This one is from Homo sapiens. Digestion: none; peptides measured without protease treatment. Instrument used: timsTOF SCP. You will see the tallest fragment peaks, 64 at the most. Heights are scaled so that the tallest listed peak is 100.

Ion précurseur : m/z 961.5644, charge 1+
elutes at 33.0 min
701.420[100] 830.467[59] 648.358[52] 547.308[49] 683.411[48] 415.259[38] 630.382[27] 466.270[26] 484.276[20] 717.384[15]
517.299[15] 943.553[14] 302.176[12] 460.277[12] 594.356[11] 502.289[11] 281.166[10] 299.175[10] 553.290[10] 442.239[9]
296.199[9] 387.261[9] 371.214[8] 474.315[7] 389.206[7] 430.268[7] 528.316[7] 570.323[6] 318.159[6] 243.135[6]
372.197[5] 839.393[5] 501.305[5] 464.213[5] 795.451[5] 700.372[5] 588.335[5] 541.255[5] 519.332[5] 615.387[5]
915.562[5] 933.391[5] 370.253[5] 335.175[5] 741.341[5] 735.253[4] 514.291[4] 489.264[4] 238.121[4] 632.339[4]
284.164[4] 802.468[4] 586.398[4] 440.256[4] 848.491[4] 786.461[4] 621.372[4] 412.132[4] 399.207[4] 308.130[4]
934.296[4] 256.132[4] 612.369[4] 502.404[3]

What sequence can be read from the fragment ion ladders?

The precursor appears at m/z 961.5644 with charge 1+; its neutral mass is 960.557 Da.

y ladder, starting at 19.018 for water plus a proton, read from the C-terminus:
y ion 460.277: +441.259 = residues not identified by this step
y ion 547.308: +87.031 = S
y ion 648.358: +101.050 = T
Spacing between the final y ion and MH+: 313.21 = residues not identified by this step

b series, read from the N-terminus, beginning at a proton (1.007):
b ion 415.259: +414.252 = residues not identified by this step
b ion 502.289: +87.030 = S
b ion 630.382: +128.093 = K
b ion 701.420: +71.038 = A
b ion 830.467: +129.047 = E
From the last b ion to the whole peptide (MH+, less water): 113.09 = L/I

These singly charged ions give only part of the sequence: [313.21]TSKAEL. Read L as L or I.

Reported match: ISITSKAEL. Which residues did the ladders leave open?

313.21: ISI, 313.200 by calculation
The peptide's calculated mass is 960.549 Da.

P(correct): 99%
Peaks accounted for:
243.14: y2-H2O
284.16: internal-SIT-H2O
302.18: internal-SIT
387.26: a4
389.21: internal-SITS
415.26: b4
430.27: internal-ITSK
460.28: y4
484.28: b5-H2O
502.29: b5
547.31: y5
612.37: b6-H2O
630.38: b6
648.36: y6
683.41: b7-H2O
701.42: b7
802.47: a8
830.47: b8
943.55: prec-H2O